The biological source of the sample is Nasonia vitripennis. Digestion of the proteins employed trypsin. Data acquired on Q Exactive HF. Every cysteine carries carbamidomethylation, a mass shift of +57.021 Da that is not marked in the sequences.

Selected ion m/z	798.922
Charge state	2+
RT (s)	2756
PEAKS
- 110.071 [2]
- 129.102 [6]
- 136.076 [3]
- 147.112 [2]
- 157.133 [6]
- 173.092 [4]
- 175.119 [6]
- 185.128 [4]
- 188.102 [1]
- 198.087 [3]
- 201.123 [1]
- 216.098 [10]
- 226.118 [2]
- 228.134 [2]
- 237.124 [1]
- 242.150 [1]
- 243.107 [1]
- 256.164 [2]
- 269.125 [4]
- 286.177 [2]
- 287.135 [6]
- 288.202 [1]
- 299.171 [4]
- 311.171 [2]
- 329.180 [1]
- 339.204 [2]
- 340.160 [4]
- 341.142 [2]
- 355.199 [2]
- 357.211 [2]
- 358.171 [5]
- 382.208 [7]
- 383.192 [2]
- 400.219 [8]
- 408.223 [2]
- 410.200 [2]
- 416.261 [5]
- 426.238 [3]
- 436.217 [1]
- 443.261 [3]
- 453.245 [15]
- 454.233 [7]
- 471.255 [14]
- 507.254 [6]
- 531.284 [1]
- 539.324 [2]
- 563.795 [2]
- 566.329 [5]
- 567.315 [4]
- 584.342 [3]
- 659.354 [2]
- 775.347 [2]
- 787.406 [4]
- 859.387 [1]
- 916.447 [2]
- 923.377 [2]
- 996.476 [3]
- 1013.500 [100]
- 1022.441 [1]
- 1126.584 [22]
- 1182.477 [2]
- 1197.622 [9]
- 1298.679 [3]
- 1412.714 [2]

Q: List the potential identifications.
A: AINTALPEQQDQLR
Estimated probability: 0.99
Other candidates: n/a

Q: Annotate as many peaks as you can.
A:
y8: 1013.500
y9: 1126.584
b5-H2O: 453.245
b5: 471.255
int. NT: 216.098
y10: 1197.622
b4: 400.219
b4-H2O: 382.208
b5-NH3: 454.233
int. NTA: 287.135
a2: 157.133
y1: 175.119
y8++: 507.254
y3: 416.261
b6-H2O: 566.329
b2: 185.128
y6: 787.406
b3: 299.171
b6-NH3: 567.315
int. NTA-H2O: 269.125
int. TA: 173.092
y8-NH3: 996.476
int. NT-H2O: 198.087
y11: 1298.679
b6: 584.342
a5: 443.261
y12: 1412.714
b4-NH3: 383.192
int. IN: 228.134
y7: 916.447
int. TAL: 286.177
y9++: 563.795
int. INT-H2O: 311.171
y4: 531.284
y2: 288.202
int. QL: 242.150
int. INT: 329.180
int. NT-CO: 188.102

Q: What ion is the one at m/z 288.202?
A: The m/z 288.202 peak is y2, meaning the last 2 residues (LR), charge 1+.

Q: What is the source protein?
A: Nesprin-1 (A0A7M7IQN9), residues 5932 to 5945 (other genes whose proteins hold it: 11).

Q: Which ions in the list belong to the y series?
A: y1, y2, y3, y4, y6, y7, y8, y9, y10, y11 and y12.

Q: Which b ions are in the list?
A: b2, b3, b4, b5 and b6.